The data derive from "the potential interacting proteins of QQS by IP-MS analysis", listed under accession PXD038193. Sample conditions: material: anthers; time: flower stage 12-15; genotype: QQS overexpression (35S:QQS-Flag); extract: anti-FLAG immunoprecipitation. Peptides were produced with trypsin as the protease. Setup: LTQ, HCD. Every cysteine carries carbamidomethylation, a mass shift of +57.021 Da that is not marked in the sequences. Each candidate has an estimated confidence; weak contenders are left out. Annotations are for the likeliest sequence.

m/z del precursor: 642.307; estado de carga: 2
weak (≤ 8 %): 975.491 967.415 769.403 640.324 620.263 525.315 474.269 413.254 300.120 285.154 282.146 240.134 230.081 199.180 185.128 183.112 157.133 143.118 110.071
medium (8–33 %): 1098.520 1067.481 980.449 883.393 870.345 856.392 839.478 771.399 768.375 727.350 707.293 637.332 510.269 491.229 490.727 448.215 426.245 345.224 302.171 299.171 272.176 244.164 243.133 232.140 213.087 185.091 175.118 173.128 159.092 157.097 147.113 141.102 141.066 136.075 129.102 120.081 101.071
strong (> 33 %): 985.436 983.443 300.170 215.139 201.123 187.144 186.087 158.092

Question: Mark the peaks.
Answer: 175.118: y1 +R, 640.324: y5, 727.350: y6 +S, 856.392: y7 +E, 985.436: y8 +E, 1098.520: y9 +I, 186.087: b2 +NA, 299.171: b3 +I, 282.146: b3-NH3, 158.092: a2, 120.081: imm(F)

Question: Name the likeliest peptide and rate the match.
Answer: NAIEESNGFFR
Posterior probability: 99%
Close rivals: n/a

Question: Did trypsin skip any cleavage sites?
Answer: There are none.

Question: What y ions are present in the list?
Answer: y1, y5, y6, y7, y8 and y9.